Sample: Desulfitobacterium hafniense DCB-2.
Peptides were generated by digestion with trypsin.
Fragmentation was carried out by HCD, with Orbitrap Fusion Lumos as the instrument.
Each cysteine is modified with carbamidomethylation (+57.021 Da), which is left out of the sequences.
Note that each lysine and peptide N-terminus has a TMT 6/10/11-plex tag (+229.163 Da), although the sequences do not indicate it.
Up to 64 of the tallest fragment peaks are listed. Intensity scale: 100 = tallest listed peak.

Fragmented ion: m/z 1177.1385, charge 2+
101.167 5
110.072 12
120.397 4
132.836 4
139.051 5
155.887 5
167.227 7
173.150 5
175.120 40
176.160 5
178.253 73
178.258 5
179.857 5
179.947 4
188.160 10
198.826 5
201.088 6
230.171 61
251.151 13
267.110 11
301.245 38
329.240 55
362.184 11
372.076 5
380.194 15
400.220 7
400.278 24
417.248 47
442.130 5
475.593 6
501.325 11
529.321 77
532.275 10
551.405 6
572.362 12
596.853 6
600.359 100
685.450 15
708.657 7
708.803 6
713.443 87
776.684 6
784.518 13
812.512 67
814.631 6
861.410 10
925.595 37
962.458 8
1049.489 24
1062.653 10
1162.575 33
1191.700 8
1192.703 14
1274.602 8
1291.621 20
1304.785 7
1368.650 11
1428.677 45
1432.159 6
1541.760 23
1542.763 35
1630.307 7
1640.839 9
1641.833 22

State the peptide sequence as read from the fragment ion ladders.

Converting the precursor at m/z 1177.1385 (2+) to neutral mass gives 2352.262 Da.

The y series goes from the C-terminus, and its starting value is water plus a proton (19.018):
y1 175.120: +156.102 = R
y3 417.248: +242.128 = a gap (could be E + L/I, in either order)
y4 532.275: +115.027 = D
y ion 861.410: +329.135 = an unassigned stretch
y ion 962.458: +101.048 = T
y ion 1049.489: +87.031 = S
y ion 1162.575: +113.086 = L/I
y ion 1291.621: +129.046 = E
y ion 1428.677: +137.056 = H
y ion 1541.760: +113.083 = L/I
y ion 1640.839: +99.079 = V
Interval from the last y ion to the full peptide (MH+): 712.43 = an unassigned stretch

In the b series, reading runs from the N-terminus and begins at a proton (1.007):
b1 329.240: +328.233 = V with the terminal +229.16
b2 400.278: +71.038 = A
b3 529.321: +129.043 = E
b4 600.359: +71.038 = A
b5 713.443: +113.084 = L/I
b6 812.512: +99.069 = V
b7 925.595: +113.083 = L/I
b8 1062.653: +137.058 = H
b9 1191.700: +129.047 = E
b10 1304.785: +113.085 = L/I

These steps get as far as VAEALVLHELST<329.135>D<242.128>R, leaving the gaps open. Any L could be I.

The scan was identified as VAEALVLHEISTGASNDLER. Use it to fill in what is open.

Gap 329.135 -> GASN (329.134)
Gap 242.128 -> LE (242.127)
The peptide's calculated mass is 2352.249 Da.

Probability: 0.99
Annotation:
  110.07 immonium H
  175.12 y(1)
  201.09 internal-AE
  230.17 tag ion
  251.15 internal-LH
  267.11 internal-HE
  301.25 a(1)
  329.24 b(1)
  362.18 internal-LHE-H2O
  380.19 internal-LHE
  400.22 y(3)-NH3
  400.28 b(2)
  417.25 y(3)
  501.33 a(3)
  529.32 b(3)
  532.28 y(4)
  572.36 a(4)
  600.36 b(4)
  685.45 a(5)
  713.44 b(5)
  784.52 a(6)
  812.51 b(6)
  861.41 y(8)
  925.60 b(7)
  962.46 y(9)
  1049.49 y(10)
  1062.65 b(8)
  1162.58 y(11)
  1191.70 b(9)
  1274.60 y(12)-NH3
  1291.62 y(12)
  1304.79 b(10)
  1428.68 y(13)
  1541.76 y(14)
  1542.76 y(14) M+1
  1640.84 y(15)